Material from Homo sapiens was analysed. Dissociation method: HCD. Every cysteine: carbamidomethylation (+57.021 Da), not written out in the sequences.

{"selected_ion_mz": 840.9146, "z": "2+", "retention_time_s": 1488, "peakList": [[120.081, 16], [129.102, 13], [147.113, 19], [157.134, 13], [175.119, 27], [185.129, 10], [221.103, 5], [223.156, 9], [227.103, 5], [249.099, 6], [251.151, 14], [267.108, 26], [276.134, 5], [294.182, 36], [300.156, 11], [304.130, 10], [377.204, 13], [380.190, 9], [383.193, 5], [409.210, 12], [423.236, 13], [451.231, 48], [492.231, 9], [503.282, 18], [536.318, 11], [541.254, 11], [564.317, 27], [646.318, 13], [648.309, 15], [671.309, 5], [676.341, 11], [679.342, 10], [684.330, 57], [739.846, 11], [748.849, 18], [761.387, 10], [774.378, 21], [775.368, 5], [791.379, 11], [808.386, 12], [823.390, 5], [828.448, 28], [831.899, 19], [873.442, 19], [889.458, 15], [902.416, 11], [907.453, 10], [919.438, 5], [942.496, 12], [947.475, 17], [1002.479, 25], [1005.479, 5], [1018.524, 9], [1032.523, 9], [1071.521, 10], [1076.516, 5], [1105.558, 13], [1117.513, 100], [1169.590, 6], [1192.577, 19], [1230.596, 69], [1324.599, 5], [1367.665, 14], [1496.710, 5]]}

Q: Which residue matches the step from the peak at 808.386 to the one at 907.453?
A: The residue matching the gap of 99.067 is valine (V), residue mass 99.068.

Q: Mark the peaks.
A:
y1 +R: 175.119
y5: 646.318
y6 +Q: 774.378
y7 +V: 873.442
y8 +E: 1002.479
y9 +D: 1117.513
y10 +I: 1230.596
y11 +H: 1367.665
y11 2+: 684.330
y12 +E: 1496.710
y12 2+: 748.849
b2 +AI: 185.129
b4 +EH: 451.231
b5 +I: 564.317
b6 +D: 679.342
b7 +E: 808.386
b8 +V: 907.453
y12-H2O 2+: 739.846
a2: 157.134
a4: 423.236
a5: 536.318
prec-H2O 2+: 831.899
int. HI-CO: 223.156
int. EH-H2O: 249.099
int. HI: 251.151
int. EH: 267.108

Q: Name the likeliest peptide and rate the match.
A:
  AIEHIDEVQNEIDR (high, 99%)

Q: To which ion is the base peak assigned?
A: m/z 1117.513 is assigned as y9, that is, the last 9 residues (DEVQNEIDR), charge 1+.

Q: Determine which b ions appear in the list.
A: b2, b4, b5, b6, b7 and b8.

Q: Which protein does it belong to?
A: Protein SET (SET, Q01105), residues 44 to 57; the same sequence is also encoded elsewhere (other genes: 1).